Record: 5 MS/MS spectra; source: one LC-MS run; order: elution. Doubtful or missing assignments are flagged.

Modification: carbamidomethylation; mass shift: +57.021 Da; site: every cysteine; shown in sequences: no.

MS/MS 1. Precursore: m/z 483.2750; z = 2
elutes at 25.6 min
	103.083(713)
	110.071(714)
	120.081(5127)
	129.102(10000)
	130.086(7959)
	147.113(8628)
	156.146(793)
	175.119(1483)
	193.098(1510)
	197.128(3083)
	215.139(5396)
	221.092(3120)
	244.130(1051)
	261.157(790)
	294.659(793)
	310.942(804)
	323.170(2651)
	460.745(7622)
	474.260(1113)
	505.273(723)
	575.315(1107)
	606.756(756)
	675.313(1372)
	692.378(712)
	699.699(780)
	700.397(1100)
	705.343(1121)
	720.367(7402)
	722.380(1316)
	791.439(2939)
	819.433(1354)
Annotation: none
Likeliest peptide: none found
Neutral mass: 964.535 Da

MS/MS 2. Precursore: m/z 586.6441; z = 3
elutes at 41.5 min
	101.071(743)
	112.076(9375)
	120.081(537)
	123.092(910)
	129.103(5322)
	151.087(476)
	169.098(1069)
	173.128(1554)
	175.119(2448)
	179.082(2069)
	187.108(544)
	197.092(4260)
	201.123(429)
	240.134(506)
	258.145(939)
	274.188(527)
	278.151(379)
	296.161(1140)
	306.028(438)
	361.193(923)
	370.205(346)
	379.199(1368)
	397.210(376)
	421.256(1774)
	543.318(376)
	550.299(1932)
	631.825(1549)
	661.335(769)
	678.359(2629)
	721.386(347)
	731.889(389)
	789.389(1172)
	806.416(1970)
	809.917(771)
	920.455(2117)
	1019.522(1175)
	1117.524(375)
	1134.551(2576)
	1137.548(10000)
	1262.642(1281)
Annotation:
* 175.119 = y1
* 274.188 = y2
* 421.256 = y3
* 550.299 = y4
* 678.359 = y5
* 806.416 = y6
* 920.455 = y7
* 1019.522 = y8
* 1134.551 = y9
* 1262.642 = y10
* 631.825 = y10++
* 731.889 = y12++
* 809.917 = y14++
* 197.092 = b2
* 296.161 = b3
* 397.210 = b4
* 370.205 = b7++
* 661.335 = y5-NH3
* 789.389 = y6-NH3
* 1117.524 = y9-NH3
* 179.082 = b2-H2O
* 278.151 = b3-H2O
* 379.199 = b4-H2O
* 721.386 = b7-H2O
* 361.193 = b7-H2O++
* 112.076 = a1
* 169.098 = a2
* 173.128 = int(VT-CO)
* 201.123 = int(VT)
* 240.134 = int(GVT-H2O)
* 258.145 = int(GVT)
* 101.071 = immonium Q
* 120.081 = immonium F
Likeliest peptide: [Acetyl]-PGVTVKDVNQQEFVR, probability 99%
Calculated monoisotopic mass: 1756.9108 Da | Neutral mass: 1756.910 Da | Order taken from the database: none

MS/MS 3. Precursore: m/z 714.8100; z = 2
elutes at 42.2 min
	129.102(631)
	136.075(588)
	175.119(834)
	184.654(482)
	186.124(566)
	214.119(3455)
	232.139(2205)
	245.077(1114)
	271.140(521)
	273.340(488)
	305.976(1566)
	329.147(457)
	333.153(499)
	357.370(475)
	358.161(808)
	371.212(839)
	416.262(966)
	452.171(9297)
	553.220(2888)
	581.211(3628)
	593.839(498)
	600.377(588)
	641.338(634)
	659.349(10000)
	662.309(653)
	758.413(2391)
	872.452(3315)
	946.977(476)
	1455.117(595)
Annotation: none
Likeliest peptide: unassigned
Neutral mass: 1427.605 Da

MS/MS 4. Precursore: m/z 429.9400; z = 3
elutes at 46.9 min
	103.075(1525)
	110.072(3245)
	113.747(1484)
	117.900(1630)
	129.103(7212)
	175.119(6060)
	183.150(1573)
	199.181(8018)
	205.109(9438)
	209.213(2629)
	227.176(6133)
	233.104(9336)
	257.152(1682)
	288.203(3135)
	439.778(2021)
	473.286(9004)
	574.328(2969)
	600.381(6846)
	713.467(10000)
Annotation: none
Likeliest peptide: unknown
Neutral mass: 1286.798 Da

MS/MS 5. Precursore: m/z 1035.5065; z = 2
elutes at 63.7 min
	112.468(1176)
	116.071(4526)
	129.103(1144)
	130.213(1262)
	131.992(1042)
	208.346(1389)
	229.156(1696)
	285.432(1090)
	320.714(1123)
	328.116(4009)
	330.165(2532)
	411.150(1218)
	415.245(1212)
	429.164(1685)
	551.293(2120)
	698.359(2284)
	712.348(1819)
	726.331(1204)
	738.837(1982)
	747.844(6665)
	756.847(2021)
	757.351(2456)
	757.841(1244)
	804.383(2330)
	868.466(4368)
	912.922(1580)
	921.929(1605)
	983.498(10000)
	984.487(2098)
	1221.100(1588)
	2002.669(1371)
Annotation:
* 116.071 = y1
* 229.156 = y2
* 551.293 = b5
* 698.359 = b6
* 868.466 = b8
* 983.498 = b9
* 756.847 = b14++
* 747.844 = b14-H2O++
* 804.383 = b15-H2O++
* 912.922 = b17-NH3++
* 328.116 = int(DPD)
* 330.165 = int(ITD)
* 429.164 = int(PDDT)
* 757.351 = b14++ M+1
Likeliest peptide: DGKLHFGIDPDDTTITDLP, probability 90%
Calculated monoisotopic mass: 2068.9953 Da | Neutral mass: 2068.998 Da | Order taken from the database: D1-H5, G7-I8, P10-T14, I15-D17

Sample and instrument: The specimen is from Homo sapiens. Experimental condition: run type: fraction series; material: kidney cortex biopsy, pooled; fraction: gel slice 22. For digestion, trypsin was used. Instrument used: Q Exactive HF.